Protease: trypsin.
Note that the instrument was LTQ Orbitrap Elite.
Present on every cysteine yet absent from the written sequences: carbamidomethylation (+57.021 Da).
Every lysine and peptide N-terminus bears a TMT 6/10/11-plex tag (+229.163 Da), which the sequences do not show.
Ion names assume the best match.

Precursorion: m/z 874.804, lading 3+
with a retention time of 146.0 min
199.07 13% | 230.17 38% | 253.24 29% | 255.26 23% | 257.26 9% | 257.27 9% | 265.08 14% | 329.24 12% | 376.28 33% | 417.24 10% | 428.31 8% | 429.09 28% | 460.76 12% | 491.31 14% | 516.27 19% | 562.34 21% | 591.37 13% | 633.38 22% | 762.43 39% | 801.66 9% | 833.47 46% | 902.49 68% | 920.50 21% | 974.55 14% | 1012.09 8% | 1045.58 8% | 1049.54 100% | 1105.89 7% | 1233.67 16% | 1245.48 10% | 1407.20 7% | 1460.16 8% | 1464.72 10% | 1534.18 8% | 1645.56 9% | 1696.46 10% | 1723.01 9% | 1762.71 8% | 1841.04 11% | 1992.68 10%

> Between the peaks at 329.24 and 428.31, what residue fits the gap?
Delta = 99.07; match: valine (V) (residue mass 99.07).

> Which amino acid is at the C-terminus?
K = lysine.

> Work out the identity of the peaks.
y1+ = 376.28, y2+ = 491.31, y3+ = 562.34, y4+ = 633.38, y7+ = 974.55, y8+ = 1045.58, b1+ = 329.24, b2+ = 428.31, b3+ = 591.37, b6+ = 762.43, b7+ = 833.47, b8+ = 920.50, b9+ = 1049.54, b11+ = 1233.67, b8-H2O+ = 902.49, tag ion = 230.17

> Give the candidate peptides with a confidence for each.
VVYGGGASEIACALAVNQAADK 0.99

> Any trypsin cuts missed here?
None.

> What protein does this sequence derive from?
T-complex protein 1 subunit epsilon (A0A3Q2CIH6), residues 418 to 439.